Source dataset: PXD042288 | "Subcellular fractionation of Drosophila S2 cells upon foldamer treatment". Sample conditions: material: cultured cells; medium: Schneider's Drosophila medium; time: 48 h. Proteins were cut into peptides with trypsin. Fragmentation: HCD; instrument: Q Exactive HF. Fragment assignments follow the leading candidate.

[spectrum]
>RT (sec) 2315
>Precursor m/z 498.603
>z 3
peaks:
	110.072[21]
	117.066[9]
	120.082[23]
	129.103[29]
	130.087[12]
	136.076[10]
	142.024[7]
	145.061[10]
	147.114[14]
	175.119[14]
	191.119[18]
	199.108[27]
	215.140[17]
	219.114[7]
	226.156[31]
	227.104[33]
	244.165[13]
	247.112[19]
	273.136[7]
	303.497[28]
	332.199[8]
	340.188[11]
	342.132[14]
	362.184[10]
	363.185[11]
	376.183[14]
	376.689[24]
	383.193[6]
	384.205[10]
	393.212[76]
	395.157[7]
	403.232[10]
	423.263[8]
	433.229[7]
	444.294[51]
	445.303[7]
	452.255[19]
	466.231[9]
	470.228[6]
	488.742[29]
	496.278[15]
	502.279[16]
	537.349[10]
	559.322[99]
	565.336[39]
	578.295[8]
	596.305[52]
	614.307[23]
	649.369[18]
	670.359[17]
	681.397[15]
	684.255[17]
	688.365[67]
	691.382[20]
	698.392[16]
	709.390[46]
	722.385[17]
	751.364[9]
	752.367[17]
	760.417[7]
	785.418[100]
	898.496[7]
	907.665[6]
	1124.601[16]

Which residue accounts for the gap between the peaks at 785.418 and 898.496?
Gap: 113.078 | Match: leucine or isoleucine (L/I) | Residue mass: 113.084

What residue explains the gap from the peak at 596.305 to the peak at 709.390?
The peaks are 113.085 apart, matching leucine or isoleucine (L/I) with residue mass 113.084.

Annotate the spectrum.
175.12 = y1 | 444.29 = y4 | 559.32 = y5 | 688.37 = y6 | 785.42 = y7 | 393.21 = y7++ | 898.50 = y8 | 1124.60 = y10 | 145.06 = b2 | 596.31 = b6 | 709.39 = b7 | 670.36 = y6-H2O | 384.21 = y7-H2O++ | 578.30 = b6-H2O | 691.38 = b7-H2O | 117.07 = a2 | 681.40 = a7 | 199.11 = internal-PE-CO | 226.16 = internal-PK | 227.10 = internal-PE | 340.19 = internal-PEI | 342.13 = internal-PED | 452.26 = internal-PKPE | 565.34 = internal-PKPEI

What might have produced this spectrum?
GSPKPEIPEDGVLR (0.99)

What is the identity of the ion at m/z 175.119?
m/z 175.119 represents y1, namely the last residue (R), charge 1+.

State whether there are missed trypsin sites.
Zero missed sites.

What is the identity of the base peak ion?
Identity of m/z 785.418: y7 - the last 7 residues (PEDGVLR), charge 1+.